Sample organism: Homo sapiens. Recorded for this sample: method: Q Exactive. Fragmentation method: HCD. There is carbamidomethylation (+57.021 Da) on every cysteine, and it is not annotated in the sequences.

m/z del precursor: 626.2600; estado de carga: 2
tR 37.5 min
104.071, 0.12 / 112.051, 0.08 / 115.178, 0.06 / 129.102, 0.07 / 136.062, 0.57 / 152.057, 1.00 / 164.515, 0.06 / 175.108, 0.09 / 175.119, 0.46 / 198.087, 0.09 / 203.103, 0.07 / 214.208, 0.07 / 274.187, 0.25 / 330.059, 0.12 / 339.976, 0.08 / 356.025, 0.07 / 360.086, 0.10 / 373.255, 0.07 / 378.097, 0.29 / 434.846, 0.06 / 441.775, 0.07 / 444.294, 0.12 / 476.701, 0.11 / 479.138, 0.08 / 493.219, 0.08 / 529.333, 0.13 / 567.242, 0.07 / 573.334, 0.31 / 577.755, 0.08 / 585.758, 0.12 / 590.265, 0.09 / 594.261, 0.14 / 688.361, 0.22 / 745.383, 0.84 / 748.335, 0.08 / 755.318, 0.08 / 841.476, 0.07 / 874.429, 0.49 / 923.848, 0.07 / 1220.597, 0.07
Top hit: DDM[Oxidation]EGDEAVVR
Probability correct: 99%
Calculated mass: 1250.5085 Da
Bond coverage: 8 of 10
Source protein: U5 small nuclear ribonucleoprotein 200 kDa helicase (SNRNP200, O75643)
Position in protein: 227-237
Species: Homo sapiens
Neutral mass: 1250.505 Da
Order taken from the database: D1-M3
Ions assigned:
y1	175.119
y2	274.187
b3-H2O	360.086
y3	373.255
b3	378.097
y4	444.294
y5	573.334
prec-CH4SO++	594.261
y6	688.361
y7	745.383
y8	874.429